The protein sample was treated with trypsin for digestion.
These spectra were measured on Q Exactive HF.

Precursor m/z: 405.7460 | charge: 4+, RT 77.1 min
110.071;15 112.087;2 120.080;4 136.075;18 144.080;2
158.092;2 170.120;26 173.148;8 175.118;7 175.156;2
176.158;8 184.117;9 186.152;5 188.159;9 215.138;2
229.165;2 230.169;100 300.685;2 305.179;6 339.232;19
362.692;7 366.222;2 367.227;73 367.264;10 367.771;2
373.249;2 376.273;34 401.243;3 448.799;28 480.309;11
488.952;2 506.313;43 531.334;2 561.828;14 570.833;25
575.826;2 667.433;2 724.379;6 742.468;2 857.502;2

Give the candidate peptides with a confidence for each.
[TMT6plex]-HLEDYK[TMT6plex]K[TMT6plex] (secure)

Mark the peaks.
tag ion 230.169, b1 367.227, y4^2+ 506.313, y1 376.273, y3^2+ 448.799, y5^2+ 570.833, a1 339.232, imm(Y) 136.075, imm(H) 110.071, y5-H2O^2+ 561.828, b2 480.309, y2^2+ 367.264, b1^2+ 184.117, b4^2+ 362.692, b4 724.379, b3^2+ 305.179, precursor-H2O^4+ 401.243

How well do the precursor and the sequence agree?
That is an error of -6.3 ppm, since the calculated m/z is 405.7486.